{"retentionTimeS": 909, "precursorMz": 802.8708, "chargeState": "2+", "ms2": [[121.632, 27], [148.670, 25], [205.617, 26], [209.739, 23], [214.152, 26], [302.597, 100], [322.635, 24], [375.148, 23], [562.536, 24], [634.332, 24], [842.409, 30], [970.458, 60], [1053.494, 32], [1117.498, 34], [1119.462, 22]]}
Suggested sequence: ASDTLM[Oxidation]GATSQDVHR
Confidence: very likely
Molecular formula: C63H105N21O26S
Theoretical neutral mass: 1603.7260 Da
Bond coverage: 4 of 14
Taxon: Aspergillus brasiliensis
Observed mass: 1603.727 Da
Residues whose order the peaks leave open: A1-T4, G7-A8, T9-R15
Peak labels: 375.15 [b4], 842.41 [y7], 970.46 [y9], 1117.50 [y10]

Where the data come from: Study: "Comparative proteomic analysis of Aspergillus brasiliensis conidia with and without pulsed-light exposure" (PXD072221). Derived from Aspergillus brasiliensis CBS 101740. Conditions of this sample: strain: CBS 101740; material: conidia; treatment: untreated control; dose: 0 J/cm2. Digested with trypsin. Mass spectrometer used: Q Exactive HF.